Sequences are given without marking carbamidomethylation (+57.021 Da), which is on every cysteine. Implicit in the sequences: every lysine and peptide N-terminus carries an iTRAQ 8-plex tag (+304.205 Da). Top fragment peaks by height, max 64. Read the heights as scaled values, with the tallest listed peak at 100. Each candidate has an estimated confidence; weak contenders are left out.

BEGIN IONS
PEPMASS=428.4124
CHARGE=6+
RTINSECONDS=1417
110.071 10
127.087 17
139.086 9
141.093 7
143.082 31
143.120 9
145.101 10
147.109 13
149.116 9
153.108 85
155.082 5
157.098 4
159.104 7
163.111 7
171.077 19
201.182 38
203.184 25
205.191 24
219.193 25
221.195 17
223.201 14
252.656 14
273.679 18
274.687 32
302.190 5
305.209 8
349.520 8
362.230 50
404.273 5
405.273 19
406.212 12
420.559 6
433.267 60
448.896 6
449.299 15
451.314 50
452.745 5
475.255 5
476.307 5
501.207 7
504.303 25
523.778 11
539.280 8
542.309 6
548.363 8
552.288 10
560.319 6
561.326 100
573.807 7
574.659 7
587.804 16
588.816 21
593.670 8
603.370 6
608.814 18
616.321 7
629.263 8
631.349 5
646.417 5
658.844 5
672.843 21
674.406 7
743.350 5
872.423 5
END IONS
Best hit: GAAGLP[+15.9949]GP[+15.9949]KGDRGDAGPK
Conf.: 70%
Precursor neutral mass: 2564.431 Da
Peak identities:
b4 561.33
b2 433.27
b1 362.23
y1 451.31
y2(2+) 274.69
b3 504.30
y9(2+) 588.82
a2 405.27
cleaved tag 305.21
y2 548.36
y12(3+) 593.67
b5 674.41
y11(3+) 574.66
internal GP[+15.9949]K 603.37
a3 476.31
a5 646.42
y13(3+) 631.35

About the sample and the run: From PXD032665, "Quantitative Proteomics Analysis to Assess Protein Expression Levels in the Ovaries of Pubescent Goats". Species sampled: Capra hircus. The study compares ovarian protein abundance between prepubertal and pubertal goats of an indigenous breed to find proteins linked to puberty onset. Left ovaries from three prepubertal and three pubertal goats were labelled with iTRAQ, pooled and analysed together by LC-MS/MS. The sample: strain: Anhui white goat; material: ovary; itraq mix: prepubertal and pubertal ovaries. Peptides were produced with trypsin as the protease. The peptides were measured on Q Exactive HF.